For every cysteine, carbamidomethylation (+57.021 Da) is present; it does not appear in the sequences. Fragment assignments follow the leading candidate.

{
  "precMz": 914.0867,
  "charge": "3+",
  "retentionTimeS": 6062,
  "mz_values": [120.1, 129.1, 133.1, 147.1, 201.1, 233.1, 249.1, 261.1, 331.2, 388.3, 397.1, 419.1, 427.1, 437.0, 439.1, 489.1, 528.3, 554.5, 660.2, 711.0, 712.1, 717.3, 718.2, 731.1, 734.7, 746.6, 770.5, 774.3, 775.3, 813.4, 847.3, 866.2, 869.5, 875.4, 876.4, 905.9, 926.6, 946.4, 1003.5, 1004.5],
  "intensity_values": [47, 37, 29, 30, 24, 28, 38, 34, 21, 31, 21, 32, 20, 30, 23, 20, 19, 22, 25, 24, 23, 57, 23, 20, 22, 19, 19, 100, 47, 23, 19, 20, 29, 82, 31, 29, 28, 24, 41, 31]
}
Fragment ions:
y1+: 147.1
y3+: 331.2
y4+: 388.3
y5+: 489.1
y8+: 660.2
y9+: 717.3
y10+: 774.3
y11+: 875.4
y12+: 946.4
y13+: 1003.5
b3+: 437.0
b16++: 869.5
y1-H2O+: 129.1
b3-H2O+: 419.1
b7-H2O+: 847.3
a2+: 249.1
immonium F: 120.1
y9+ isotope: 718.2
y10+ isotope: 775.3
y11+ isotope: 876.4
y13+ isotope: 1004.5
Potential peptides:
  EFCSPEDFEKVAAGVAGATGGGGGTGPSK, probability 0.90
Modified residues: only the fixed ones | Formula: C116H178N32O43S | Monoisotopic mass: 2739.2446 Da | Mass error: -2.3 ppm | Share of listed intensity explained: 64% | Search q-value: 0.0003 | Residues the ladder does not order: E1-C3, S4-A16, P27-S28

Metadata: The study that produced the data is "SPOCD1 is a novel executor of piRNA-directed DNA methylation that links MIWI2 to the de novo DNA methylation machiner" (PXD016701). Organism(s): Mus musculus. The study asks how the piRNA-guided protein MIWI2 directs de novo DNA methylation of young transposable elements in male foetal germ cells. Anti-HA affinity purifications from foetal testes of mice carrying HA-tagged SPOCD1 were compared with the same purification from wild-type testes to find SPOCD1-associated proteins, with lysates treated with benzonase. The sample: material: foetal testis; time: embryonic day 16.5; genotype: Spocd1 HA-tagged (Spocd1HA/+); treatment: benzonase; extract: anti-HA immunoprecipitation. The enzyme used for digestion was trypsin. Which instrument and fragmentation? Orbitrap Fusion Lumos and HCD. Fragment m/z values are accurate only to about 0.5.